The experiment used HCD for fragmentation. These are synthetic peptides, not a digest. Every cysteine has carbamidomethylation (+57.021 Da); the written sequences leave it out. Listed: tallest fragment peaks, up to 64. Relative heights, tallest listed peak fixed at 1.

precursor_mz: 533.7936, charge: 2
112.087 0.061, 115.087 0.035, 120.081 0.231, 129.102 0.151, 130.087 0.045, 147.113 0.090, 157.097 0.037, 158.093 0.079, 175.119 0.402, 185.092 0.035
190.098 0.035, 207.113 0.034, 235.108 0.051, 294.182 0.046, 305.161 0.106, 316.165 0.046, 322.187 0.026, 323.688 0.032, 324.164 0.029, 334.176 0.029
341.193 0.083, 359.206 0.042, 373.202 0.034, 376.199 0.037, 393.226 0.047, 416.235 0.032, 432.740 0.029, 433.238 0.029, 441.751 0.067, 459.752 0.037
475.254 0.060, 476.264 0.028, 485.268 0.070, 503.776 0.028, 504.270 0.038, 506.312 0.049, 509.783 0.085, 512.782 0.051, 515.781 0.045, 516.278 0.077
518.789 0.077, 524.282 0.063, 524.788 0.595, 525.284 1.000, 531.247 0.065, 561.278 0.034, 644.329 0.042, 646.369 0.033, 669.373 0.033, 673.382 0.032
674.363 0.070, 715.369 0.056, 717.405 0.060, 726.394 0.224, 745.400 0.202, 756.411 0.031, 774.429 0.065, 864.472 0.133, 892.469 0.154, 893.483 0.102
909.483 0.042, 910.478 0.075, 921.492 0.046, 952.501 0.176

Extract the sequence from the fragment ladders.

The precursor appears at m/z 533.7936 with charge 2+; its neutral mass is 1065.573 Da.

The y series is read from the C-terminus and starts from water plus a proton (19.018):
y1 175.119: +156.101 = R
y2 322.187: +147.068 = F
y3 393.226: +71.039 = A
y4 506.312: +113.086 = L/I
y5 669.373: +163.061 = Y
y6 726.394: +57.021 = G
From the end of the y ladder to the whole peptide (MH+): 340.19 = unidentified residues

b fragments, read from the N-terminus, starting with one proton (1.007):
b2 185.092: +184.085 = a gap that fits P + S (order open)
b3 341.193: +156.101 = R
b5 561.278: +220.085 = a gap that fits G + Y (order open)
b6 674.363: +113.085 = L/I
b7 745.400: +71.037 = A
b8 892.469: +147.069 = F
Gap between the last b ion and the whole peptide (MH+, less water): 156.10 = R

From these steps alone: [gap 184.085]RGYLAFR. Each L may be isoleucine.

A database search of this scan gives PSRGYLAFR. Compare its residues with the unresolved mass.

Gap 184.085 -> PS (184.085)
Total: 1065.572 Da calculated, 1065.573 Da from the precursor.

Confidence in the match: 99%
Labelled peaks: [(525.284, "precursor-NH3²⁺"), (524.788, "precursor-H2O²⁺"), (175.119, "y1"), (120.081, "immonium F"), (726.394, "y6"), (745.400, "b7"), (952.501, "y8-NH3"), (892.469, "b8"), (864.472, "a8"), (305.161, "y2-NH3"), (341.193, "b3"), (158.093, "y1-NH3"), (674.363, "b6"), (485.268, "y8²⁺"), (441.751, "y7²⁺"), (112.087, "immonium R-NH3"), (717.405, "a7"), (506.312, "y4"), (393.226, "y3"), (376.199, "y3-NH3"), (157.097, "a2"), (185.092, "b2"), (561.278, "b5"), (373.202, "b7²⁺"), (646.369, "a6"), (669.373, "y5"), (433.238, "y7-NH3²⁺"), (334.176, "internal GYL"), (324.164, "b3-NH3"), (476.264, "y8-H2O²⁺"), (322.187, "y2")]